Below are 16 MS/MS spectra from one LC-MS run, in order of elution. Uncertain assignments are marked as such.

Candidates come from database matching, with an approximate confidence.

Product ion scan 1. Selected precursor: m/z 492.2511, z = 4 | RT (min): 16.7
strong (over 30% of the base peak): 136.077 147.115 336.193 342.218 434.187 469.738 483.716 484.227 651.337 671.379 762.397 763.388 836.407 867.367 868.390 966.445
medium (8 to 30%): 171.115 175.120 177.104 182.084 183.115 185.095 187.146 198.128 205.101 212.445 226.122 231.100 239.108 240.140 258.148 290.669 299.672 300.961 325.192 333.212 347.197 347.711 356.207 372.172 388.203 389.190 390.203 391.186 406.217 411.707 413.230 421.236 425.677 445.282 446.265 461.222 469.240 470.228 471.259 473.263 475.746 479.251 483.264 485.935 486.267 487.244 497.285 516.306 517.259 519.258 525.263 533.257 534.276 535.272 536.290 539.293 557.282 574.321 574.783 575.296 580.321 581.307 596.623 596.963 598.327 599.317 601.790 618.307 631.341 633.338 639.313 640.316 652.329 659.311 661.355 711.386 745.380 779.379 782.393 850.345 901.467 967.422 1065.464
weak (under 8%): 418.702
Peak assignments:
- y1 +K, 147.115
- y3 +AE, 347.197
- y4 +V, 446.265
- y5 +Q, 574.321
- y6 +P, 671.379
- y6(2+), 336.193
- y8 +TE, 901.467
- y15(4+), 411.707
- b8, 867.367
- b8(2+), 434.187
- b9 +V, 966.445
- b9(2+), 483.716
- b10(2+) +V, 533.257
- y2-H2O, 258.148
- y11-NH3(2+), 599.317
- b8-NH3, 850.345
- b8-NH3(2+), 425.677
- b11-H2O(2+), 574.783
- internal PQV, 325.192
Call: KGHEENGDVVTEPQVAEK (90%)
Mods: none; Elemental formula: C82H132N24O32; Calculated monoisotopic mass: 1964.9439 Da; Species: Homo sapiens; Neutral mass: 1964.975 Da; Order taken from the database: K1-H3, E4-D8, T11-E12, A16-E17

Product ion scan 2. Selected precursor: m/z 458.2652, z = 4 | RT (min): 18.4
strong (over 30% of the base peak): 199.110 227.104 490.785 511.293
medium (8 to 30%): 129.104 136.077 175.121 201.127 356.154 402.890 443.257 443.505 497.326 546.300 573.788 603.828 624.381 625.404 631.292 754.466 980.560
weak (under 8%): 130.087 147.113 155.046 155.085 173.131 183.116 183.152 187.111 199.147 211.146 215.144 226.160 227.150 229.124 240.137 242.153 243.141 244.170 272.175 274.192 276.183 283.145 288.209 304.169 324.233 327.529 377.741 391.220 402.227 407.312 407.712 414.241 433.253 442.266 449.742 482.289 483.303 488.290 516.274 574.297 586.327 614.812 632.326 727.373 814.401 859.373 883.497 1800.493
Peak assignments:
- y1 +R, 175.121
- y2 +P, 272.175
- y4 +PK, 497.326
- y6 +EK, 754.466
- y6(2+), 377.741
- y7 +E, 883.497
- y7(2+), 442.266
- y8 +P, 980.560
- y8(2+), 490.785
- y8(3+), 327.529
- y10(2+) +PE, 603.828
- y10(3+), 402.890
- b5, 511.293
- b6 +L, 624.381
- y7-H2O(2+), 433.253
- y9-H2O(2+), 546.300
- b2-H2O, 155.046
- b3-H2O, 283.145
- internal PL-CO, 183.152
- internal PE-CO, 199.110
- internal PL, 211.146
- internal KP, 226.160
- internal PE, 227.104
- internal PLL, 324.233
Call: DGKPLLPEPEEKPKPR (99%)
Mods: none; Elemental formula: C82H136N22O25; Calculated monoisotopic mass: 1829.0047 Da; Species: Homo sapiens; Neutral mass: 1829.032 Da; Order taken from the database: D1-L5, P7-E8, E11-K12, P13-K14

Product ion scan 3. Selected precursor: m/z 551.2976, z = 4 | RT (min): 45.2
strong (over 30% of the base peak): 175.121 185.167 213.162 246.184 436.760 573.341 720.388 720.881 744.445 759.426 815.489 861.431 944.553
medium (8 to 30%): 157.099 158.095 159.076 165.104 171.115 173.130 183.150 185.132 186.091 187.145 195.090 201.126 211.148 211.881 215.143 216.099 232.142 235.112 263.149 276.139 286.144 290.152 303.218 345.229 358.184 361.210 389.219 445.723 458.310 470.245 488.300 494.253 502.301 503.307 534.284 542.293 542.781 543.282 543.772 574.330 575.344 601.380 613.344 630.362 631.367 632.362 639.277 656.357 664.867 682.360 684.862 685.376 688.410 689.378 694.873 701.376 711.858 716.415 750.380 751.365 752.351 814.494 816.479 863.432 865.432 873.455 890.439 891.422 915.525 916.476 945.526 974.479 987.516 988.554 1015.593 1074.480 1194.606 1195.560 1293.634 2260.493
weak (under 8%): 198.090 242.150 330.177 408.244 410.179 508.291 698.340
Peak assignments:
- y1 +R, 175.121
- y2 +K, 303.218
- y4 +AN, 488.300
- y5 +I, 601.380
- y6 +D, 716.415
- y7 +V, 815.489
- y7(2+), 408.244
- y9 +SI, 1015.593
- y9(2+), 508.291
- b2 +TG, 159.076
- b10, 1074.480
- y1-NH3, 158.095
Call: TGEADREVSEISIVDIANKR (90%)
Mods: none; Elemental formula: C91H156N28O35; Calculated monoisotopic mass: 2201.1288 Da; Species: Homo sapiens; Neutral mass: 2201.161 Da; Order taken from the database: T1-G2, E3-E10, S12-I13, A17-N18

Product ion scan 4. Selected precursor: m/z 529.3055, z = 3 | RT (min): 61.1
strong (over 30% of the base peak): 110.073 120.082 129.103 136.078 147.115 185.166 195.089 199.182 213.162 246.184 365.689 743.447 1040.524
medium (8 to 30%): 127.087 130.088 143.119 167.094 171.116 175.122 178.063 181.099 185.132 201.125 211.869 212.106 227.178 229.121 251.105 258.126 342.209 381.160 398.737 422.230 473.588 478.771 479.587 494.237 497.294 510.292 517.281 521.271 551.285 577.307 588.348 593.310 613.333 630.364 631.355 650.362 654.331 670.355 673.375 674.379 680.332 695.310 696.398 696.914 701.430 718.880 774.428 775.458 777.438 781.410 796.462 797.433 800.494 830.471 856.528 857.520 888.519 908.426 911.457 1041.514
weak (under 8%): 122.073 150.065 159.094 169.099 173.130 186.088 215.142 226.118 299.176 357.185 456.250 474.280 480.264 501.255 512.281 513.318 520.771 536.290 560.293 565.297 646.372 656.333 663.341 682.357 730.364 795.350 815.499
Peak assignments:
- y1 +K, 147.115
- y5, 517.281
- y6 +L, 630.364
- y7 +L, 743.447
- y8 +L, 856.528
- y9(2+) +H, 497.294
- y13(2+), 696.398
- y14(3+) +H, 510.292
- b2 +GH, 195.089
- b4 +AD, 381.160
- b5 +I, 494.237
- b6 +V, 593.310
- b7 +H, 730.364
- b7(2+), 365.689
- b8(2+) +L, 422.230
- b9(2+) +L, 478.771
- y1-H2O, 129.103
- y1-NH3, 130.088
- y2-NH3, 201.125
- y6-NH3, 613.333
- a2, 167.094
- imm(H), 110.073
Call: GHADIVHLLLQNGAK (99%)
Mods: none; Elemental formula: C70H116N22O20; Calculated monoisotopic mass: 1584.8736 Da; Species: Homo sapiens; Neutral mass: 1584.895 Da; Order taken from the database: A3-D4, Q11-A14

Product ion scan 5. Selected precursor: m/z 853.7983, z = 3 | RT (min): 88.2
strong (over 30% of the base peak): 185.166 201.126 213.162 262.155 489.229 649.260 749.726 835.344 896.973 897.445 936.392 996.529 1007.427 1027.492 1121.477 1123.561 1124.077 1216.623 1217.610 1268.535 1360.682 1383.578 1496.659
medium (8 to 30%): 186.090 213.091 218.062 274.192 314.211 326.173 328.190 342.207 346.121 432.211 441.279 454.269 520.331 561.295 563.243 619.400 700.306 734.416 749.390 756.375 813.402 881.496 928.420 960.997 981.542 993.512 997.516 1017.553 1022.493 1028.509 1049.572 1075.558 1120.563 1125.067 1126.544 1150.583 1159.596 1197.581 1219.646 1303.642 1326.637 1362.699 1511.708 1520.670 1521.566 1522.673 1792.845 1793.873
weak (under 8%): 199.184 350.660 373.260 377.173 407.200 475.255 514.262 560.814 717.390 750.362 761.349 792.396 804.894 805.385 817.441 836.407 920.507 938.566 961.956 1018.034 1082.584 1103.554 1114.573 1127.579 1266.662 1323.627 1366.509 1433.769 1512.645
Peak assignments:
- y2 +SR, 262.155
- y3 +D, 377.173
- y5 +AD, 563.243
- y6 +H, 700.306
- y6(2+), 350.660
- y7 +L, 813.402
- y7(2+), 407.200
- y8 +D, 928.420
- y9 +V, 1027.492
- y10 +V, 1126.544
- y11 +A, 1197.581
- y12 +E, 1326.637
- y14 +GQ, 1511.708
- y14(2+), 756.375
- y18(2+), 960.997
- y19(2+) +I, 1017.553
- y21(2+) +PD, 1123.561
- y21(3+), 749.390
- b2 +SL, 201.126
- b3 +I, 314.211
- b14(2+), 717.390
- y21-H2O(2+), 1114.573
- y21(3+) iso1, 749.726
Call: SLIPDIKPLAGQEAVVDLHADDSR (99%)
Mods: none; Elemental formula: C111H183N31O38; Calculated monoisotopic mass: 2558.3340 Da; Species: Homo sapiens; Neutral mass: 2558.373 Da; Order taken from the database: S1-L2, P4-D5, K7-A10, G11-Q12, A20-D21, S23-R24
Further peaks fit a co-eluting peptide: NAC(cam)GSGYDFDVFVVR, 2+, precursor 853.40. Ions: b2 186.090, b3 346.121, y3 373.260, y4 520.331, y5 619.400, y7 881.496, y11 1303.642

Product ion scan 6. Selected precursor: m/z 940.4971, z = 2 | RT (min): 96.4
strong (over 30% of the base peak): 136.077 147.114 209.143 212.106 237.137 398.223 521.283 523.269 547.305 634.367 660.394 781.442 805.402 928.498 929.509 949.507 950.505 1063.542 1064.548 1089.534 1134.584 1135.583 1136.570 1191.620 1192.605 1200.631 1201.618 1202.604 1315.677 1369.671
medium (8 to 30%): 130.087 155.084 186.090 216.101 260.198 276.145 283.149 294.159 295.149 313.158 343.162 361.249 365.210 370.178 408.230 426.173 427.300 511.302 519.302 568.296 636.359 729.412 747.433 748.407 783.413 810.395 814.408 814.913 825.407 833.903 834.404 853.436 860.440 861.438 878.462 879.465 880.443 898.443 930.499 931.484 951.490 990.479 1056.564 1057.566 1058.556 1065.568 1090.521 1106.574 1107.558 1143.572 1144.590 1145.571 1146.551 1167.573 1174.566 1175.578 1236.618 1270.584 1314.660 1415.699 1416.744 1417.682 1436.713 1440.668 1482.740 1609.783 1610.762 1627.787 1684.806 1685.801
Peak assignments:
- y1 +K, 147.114
- y4 +FGG, 408.230
- y11, 1270.584
- y12 +V, 1369.671
- y13 +I, 1482.740
- b3 +IFH, 398.223
- b4 +I, 511.302
- b13(2+), 810.395
- y1-NH3, 130.087
- b9-H2O, 1063.542
- b9-NH3, 1064.548
- parent-H2O(2+), 931.484
- imm(Y), 136.077
Call: IFHIVENDLYIDFGGK (90%)
Mods: none; Elemental formula: C89H130N20O25; Calculated monoisotopic mass: 1878.9516 Da; Species: Homo sapiens; Neutral mass: 1878.980 Da; Order taken from the database: I1-H3, E6-D12
Further peaks fit a co-eluting peptide: HVGPGVLSMANAGPNTNGSQFFIC(cam)TIK, 3+, precursor 939.81. Ions: b2 237.137, y2 260.198, b3 294.159, b9 878.462, y7 928.498, y8 1056.564, y11 1314.660, y12 1415.699

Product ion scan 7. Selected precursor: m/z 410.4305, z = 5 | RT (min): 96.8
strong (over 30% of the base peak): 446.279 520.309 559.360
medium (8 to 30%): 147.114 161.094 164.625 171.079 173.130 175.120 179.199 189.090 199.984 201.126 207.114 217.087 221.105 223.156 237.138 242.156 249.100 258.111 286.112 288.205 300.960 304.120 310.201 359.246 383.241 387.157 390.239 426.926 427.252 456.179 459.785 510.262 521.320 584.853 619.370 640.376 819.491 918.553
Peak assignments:
- y1 +K, 147.114
- y3 +HV, 383.241
- y4 +H, 520.309
- y5 +V, 619.370
- y7 +SL, 819.491
- y8 +V, 918.553
- y8(2+), 459.785
- y10(2+) +HI, 584.853
- y10(3+), 390.239
- b2 +ST, 189.090
- y11-NH3(2+), 640.376
- b2-H2O, 171.079
- b3-H2O, 258.111
- b4-H2O, 387.157
- a2, 161.094
Call: STSESFIQHIVSLVHHVK (90%)
Mods: none; Elemental formula: C92H146N26O27; Calculated monoisotopic mass: 2047.0851 Da; Species: Homo sapiens; Neutral mass: 2047.116 Da; Order taken from the database: S1-T2, S3-Q8, H9-I10, S12-L13, H16-V17

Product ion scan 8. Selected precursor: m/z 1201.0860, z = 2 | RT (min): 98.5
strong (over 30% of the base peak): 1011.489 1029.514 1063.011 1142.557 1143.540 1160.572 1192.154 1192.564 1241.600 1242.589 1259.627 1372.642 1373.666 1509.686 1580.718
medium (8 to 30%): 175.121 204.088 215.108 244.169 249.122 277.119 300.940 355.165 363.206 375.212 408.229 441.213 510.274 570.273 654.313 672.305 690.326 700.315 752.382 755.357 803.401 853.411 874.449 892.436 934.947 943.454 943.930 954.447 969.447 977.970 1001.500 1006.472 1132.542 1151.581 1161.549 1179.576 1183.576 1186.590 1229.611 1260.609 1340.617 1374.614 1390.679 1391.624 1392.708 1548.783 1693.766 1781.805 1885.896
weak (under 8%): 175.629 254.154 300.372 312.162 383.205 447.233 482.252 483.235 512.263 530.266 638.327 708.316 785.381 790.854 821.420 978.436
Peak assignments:
- y1 +R, 175.121
- y3 +ST, 363.206
- y4 +F, 510.274
- y5 +Q, 638.327
- y6 +N, 752.382
- y7 +T, 853.411
- y8 +T, 954.447
- y9 +G, 1011.489
- y11 +VM, 1241.600
- y12 +M, 1372.642
- y13 +H, 1509.686
- y13(2+), 755.357
- y14 +A, 1580.718
- y14(2+), 790.854
- y18(2+), 977.970
- y19(2+) +G, 1006.472
- y20(2+) +L, 1063.011
- b2 +FE, 277.119
- b7, 708.316
- b8 +I, 821.420
- b9 +A, 892.436
- b10 +H, 1029.514
- b12 +MV, 1259.627
- y18-NH3(2+), 969.447
- b8-H2O, 803.401
- a2, 249.122
- parent-NH3(2+), 1192.564
Call: FELGSSSIAHMVMGTTNQFSTR (99%)
Mods: none; Elemental formula: C102H161N29O34S2; Calculated monoisotopic mass: 2400.1202 Da; Species: Homo sapiens; Neutral mass: 2400.157 Da; Order taken from the database: F1-E2, S20-T21

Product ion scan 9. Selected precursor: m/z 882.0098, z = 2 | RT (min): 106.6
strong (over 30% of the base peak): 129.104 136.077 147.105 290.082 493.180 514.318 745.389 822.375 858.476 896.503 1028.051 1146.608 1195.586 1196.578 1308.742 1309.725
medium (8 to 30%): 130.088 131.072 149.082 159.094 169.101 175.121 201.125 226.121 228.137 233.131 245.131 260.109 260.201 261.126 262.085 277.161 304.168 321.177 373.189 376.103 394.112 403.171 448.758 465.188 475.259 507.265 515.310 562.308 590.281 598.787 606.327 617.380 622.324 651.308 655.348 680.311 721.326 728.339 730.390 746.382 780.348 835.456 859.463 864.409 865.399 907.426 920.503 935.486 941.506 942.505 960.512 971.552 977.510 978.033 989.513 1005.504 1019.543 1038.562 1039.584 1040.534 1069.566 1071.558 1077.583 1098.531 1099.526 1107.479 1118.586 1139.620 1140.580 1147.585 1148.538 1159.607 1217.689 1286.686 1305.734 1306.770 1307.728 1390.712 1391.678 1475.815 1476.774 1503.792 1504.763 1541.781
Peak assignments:
- y2 +IK, 260.201
- b7, 859.463
- b8 +T, 960.512
- b10(2+) +WP, 622.324
- b11 +F, 1390.712
- b12 +I, 1503.792
- y1-NH3, 130.088
- b8-H2O, 942.505
- imm(Y), 136.077
- imm(W), 159.094
Call: EIYRPVTTWPFIIK (90%)
Mods: none; Elemental formula: C87H131N19O20; Calculated monoisotopic mass: 1761.9818 Da; Species: Homo sapiens; Neutral mass: 1762.005 Da; Order taken from the database: E1-T7, W9-P10, I13-K14

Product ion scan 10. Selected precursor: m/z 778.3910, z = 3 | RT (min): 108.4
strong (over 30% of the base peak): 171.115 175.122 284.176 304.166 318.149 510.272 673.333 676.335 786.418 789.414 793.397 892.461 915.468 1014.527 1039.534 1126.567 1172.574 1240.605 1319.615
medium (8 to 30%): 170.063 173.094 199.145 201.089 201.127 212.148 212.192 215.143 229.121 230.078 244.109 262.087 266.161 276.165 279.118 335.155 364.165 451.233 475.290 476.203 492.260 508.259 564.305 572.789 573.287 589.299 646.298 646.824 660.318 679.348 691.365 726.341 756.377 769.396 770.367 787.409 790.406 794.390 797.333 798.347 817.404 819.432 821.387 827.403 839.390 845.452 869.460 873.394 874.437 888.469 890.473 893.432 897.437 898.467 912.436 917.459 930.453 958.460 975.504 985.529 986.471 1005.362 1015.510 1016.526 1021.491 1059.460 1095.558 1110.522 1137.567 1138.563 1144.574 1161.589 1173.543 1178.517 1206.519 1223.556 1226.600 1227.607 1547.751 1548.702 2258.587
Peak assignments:
- y1 +R, 175.122
- y2 +E, 304.166
- y7, 786.418
- y9 +DL, 1014.527
- y10(2+) +L, 564.305
- y17(2+), 1021.491
- b10, 1206.519
- b11 +L, 1319.615
- b11(2+), 660.318
- b13 +DL, 1547.751
- b18(2+), 1015.510
- y7-NH3, 769.396
- b17-NH3(2+), 958.460
Call: FGSFLC(cam)HKDNLDLKAEGPER (85%)
Mods: carbamidomethylation on C6; Elemental formula: C102H157N29O32S; Calculated monoisotopic mass: 2332.1270 Da; Species: Homo sapiens; Neutral mass: 2332.151 Da; Order taken from the database: F1-S3, F4-N10, D12-L13, K14-P18

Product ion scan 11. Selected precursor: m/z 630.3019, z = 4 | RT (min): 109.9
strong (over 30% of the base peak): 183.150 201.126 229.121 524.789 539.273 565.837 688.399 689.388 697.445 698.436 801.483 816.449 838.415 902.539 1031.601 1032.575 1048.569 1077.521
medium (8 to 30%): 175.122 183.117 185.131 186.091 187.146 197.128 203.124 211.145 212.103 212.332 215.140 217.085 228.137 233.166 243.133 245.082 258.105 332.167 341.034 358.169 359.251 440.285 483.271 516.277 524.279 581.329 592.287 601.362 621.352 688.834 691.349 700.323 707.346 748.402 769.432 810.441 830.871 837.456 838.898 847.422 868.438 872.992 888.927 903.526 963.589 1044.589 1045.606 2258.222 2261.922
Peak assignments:
- y1 +R, 175.122
- y4 +PNP, 483.271
- y6 +SH, 707.346
- y9 +PLC(cam), 1077.521
- y9(2+), 539.273
- b2 +DE, 245.082
- a2, 217.085
Call: DEFSYQEMIANLPLC(cam)SHPNPR (90%)
Mods: carbamidomethylation on C15; Elemental formula: C109H164N30O35S2; Calculated monoisotopic mass: 2517.1417 Da; Species: Homo sapiens; Neutral mass: 2517.178 Da; Order taken from the database: D1-E2, F3-L12, P13-C15, S16-H17, P18-P20

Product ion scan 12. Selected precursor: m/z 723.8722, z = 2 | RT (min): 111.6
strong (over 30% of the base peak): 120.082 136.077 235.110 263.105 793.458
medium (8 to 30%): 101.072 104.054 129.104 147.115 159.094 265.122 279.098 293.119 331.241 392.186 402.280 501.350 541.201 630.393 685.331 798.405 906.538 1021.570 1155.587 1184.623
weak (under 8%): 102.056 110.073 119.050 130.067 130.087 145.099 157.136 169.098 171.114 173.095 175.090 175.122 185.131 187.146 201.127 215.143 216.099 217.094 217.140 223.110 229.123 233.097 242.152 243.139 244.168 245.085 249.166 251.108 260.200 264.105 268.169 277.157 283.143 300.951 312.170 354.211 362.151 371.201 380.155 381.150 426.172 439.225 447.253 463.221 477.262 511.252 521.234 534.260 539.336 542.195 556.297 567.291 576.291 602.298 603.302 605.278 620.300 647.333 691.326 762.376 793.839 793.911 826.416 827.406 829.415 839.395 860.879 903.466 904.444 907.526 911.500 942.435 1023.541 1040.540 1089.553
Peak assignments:
- y1 +K, 147.115
- y2 +L, 260.200
- y3 +A, 331.241
- y4 +A, 402.280
- y5 +V, 501.350
- y6 +E, 630.393
- y7 +Y, 793.458
- y8 +I, 906.538
- y9 +D, 1021.570
- y10 +Y, 1184.623
- b2 +DF, 263.105
- b3 +Y, 426.172
- b4 +D, 541.201
- y1-H2O, 129.104
- y1-NH3, 130.087
- a2, 235.110
- internal AL-CO, 157.136
- internal VA, 171.114
- internal AL, 185.131
- internal DI-CO, 201.127
- internal DI, 229.123
- internal VAA, 242.152
- internal YE-CO, 265.122
- internal IY, 277.157
- internal YE, 293.119
- internal YDI, 392.186
- internal YEVA, 463.221
- internal DIYE, 521.234
- imm(E), 102.056
- imm(F), 120.082
- imm(Y), 136.077
Call: DFYDIYEVAALK (99%)
Mods: none; Elemental formula: C69H99N13O21; Calculated monoisotopic mass: 1445.7078 Da; Species: Homo sapiens; Neutral mass: 1445.730 Da; Order taken from the database: D1-F2

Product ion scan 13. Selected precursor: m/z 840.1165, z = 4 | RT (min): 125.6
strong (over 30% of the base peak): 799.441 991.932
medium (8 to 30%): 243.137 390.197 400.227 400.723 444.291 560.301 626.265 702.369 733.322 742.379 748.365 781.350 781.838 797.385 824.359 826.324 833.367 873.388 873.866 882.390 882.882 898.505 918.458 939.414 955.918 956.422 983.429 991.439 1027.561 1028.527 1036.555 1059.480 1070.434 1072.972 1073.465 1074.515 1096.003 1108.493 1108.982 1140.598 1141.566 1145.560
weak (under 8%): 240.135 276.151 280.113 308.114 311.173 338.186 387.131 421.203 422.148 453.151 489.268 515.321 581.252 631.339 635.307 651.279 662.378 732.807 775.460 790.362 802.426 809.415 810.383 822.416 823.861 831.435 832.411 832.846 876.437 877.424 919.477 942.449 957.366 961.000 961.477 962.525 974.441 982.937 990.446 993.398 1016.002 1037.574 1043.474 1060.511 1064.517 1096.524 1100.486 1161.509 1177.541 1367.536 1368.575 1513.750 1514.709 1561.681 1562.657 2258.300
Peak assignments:
- y12, 1367.536
- y13(2+) +P, 732.807
- y14 +P, 1561.681
- y14(2+), 781.350
- b3 +C(cam)EY, 453.151
- b6 +LME, 826.324
- b7 +L, 939.414
- b8 +M, 1070.434
- y2-H2O, 243.137
Call: C(cam)EYLMELMTPAAC(cam)PEPPPEAPTEDDHDEL (60%)
Neutral mass: 3356.437 Da
Further peaks fit a co-eluting peptide: DGAHHGPTMWAGTNSGSVFAYALEVPAAAVGGEK, 4+, precursor 839.66. Ions: y5 489.268, y9 799.441, y10 898.505, b11 1161.509

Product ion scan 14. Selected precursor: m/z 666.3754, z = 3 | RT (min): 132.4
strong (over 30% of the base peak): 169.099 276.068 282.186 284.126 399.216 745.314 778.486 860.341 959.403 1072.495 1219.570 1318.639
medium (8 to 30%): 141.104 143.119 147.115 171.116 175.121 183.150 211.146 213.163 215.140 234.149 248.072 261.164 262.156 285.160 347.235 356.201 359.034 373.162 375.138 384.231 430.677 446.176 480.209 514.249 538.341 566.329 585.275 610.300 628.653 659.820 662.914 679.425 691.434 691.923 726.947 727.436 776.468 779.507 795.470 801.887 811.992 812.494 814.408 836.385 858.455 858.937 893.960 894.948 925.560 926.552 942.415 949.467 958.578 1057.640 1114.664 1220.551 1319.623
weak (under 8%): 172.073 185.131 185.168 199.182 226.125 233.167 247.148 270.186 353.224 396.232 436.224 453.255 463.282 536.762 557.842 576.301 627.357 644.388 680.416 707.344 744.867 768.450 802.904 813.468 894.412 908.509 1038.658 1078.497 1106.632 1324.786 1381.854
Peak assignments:
- y1 +K, 147.115
- y2 +S, 234.149
- y3 +L, 347.235
- y8, 958.578
- y9 +V, 1057.640
- y10 +G, 1114.664
- y10(2+), 557.842
- y12 +PL, 1324.786
- y12(2+), 662.914
- y13 +G, 1381.854
- y13(2+), 691.434
- y14(2+) +A, 726.947
- y15(2+) +V, 776.468
- y16(2+) +A, 811.992
- b2 +DC(cam), 276.068
- b3 +V, 375.138
- b4 +A, 446.176
- a2, 248.072
Call: DC(cam)VAVAGPLGVTHFLILSK (90%)
Mods: carbamidomethylation on C2; Elemental formula: C91H149N23O25S; Calculated monoisotopic mass: 1996.0816 Da; Species: Homo sapiens; Neutral mass: 1996.104 Da; Order taken from the database: D1-C2, P8-L9, T12-I16

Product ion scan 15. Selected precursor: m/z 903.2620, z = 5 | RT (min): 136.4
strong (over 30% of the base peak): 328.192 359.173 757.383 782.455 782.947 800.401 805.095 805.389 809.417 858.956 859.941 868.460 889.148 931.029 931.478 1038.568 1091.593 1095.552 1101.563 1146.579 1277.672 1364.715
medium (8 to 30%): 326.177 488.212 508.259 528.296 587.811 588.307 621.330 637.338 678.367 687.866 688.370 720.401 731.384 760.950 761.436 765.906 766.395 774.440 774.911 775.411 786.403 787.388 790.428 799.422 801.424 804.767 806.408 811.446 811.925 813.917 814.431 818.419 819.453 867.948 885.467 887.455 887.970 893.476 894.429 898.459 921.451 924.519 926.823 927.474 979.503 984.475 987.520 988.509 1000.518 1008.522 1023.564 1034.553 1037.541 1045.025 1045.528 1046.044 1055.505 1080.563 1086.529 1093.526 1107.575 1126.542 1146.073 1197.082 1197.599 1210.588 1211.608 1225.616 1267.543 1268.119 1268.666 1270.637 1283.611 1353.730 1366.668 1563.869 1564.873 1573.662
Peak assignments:
- y5, 621.330
- y6 +V, 720.401
- y7 +V, 819.453
- y8 +C(cam), 979.503
- y9 +Q, 1107.575
- y10 +Y, 1270.637
- y12(2+) +DK, 757.383
- y13(2+) +L, 813.917
- y14(2+) +F, 887.455
- y16(2+) +LS, 987.520
- y17(2+) +D, 1045.025
- y18(2+) +T, 1095.552
- y19(2+) +T, 1146.073
- y20(2+) +E, 1210.588
- y22(3+) +FN, 894.429
- b6, 678.367
- b7 +P, 775.411
- b9 +YV, 1037.541
- b10(2+) +H, 587.811
- b11(2+) +V, 637.338
- b12(2+) +T, 687.866
- b13(2+) +S, 731.384
- b14(2+) +S, 774.911
- b15(2+) +S, 818.419
- b16(2+) +V, 867.948
- b27(3+), 1000.518
- y13-NH3(2+), 805.389
- y18-H2O(2+), 1086.529
- b8-NH3, 921.451
- b14-H2O(2+), 765.906
- b14-NH3(2+), 766.395
- b15-H2O(2+), 809.417
- b16-H2O(2+), 858.956
- internal PFN, 359.173
- b12(2+) iso1, 688.370
- y17(2+) iso1, 1045.528
- y19(2+) iso1, 1146.579
Call: HIAELNPYVHVTSSSVPFNETTDLSFLDKYQC(cam)VVLTEMK (98%)
Mods: carbamidomethylation on C32; Elemental formula: C202H311N49O64S2; Calculated monoisotopic mass: 4511.2029 Da; Species: Homo sapiens; Neutral mass: 4511.274 Da; Order taken from the database: H1-N6, Y8-V9, F18-N19, L24-S25, D28-K29, L35-K39

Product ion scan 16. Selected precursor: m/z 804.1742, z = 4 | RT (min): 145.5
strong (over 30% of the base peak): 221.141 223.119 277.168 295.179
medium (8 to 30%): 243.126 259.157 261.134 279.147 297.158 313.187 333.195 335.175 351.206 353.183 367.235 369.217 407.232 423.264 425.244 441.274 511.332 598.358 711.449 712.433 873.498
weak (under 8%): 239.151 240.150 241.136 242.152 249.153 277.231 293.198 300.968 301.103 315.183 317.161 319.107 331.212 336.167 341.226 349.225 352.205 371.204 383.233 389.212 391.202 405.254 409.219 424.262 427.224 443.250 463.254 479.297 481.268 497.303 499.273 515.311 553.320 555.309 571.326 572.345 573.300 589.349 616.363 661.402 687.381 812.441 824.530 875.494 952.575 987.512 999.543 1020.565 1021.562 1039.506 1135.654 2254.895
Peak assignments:
- y5, 511.332
- y6 +S, 598.358
- y7 +L, 711.449
- y8 +L, 824.530
- y9 +Q, 952.575
- y27(3+), 999.543
- b3 +GC(cam)T, 319.107
- y18-NH3(2+), 987.512
- b3-H2O, 301.103
Call: GC(cam)TVTELSDFLQAMEHTEVLQLLSPPGIK (90%)
Mods: carbamidomethylation on C2; Elemental formula: C141H229N35O46S2; Calculated monoisotopic mass: 3212.6097 Da; Species: Homo sapiens; Neutral mass: 3212.668 Da; Order taken from the database: G1-C2, V4-L20, P25-K29

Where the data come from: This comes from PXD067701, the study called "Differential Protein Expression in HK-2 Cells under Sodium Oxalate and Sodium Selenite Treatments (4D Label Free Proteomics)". The origin of the sample is Homo sapiens. Digestion was done with trypsin. Instrument: Q Exactive; fragmentation: HCD.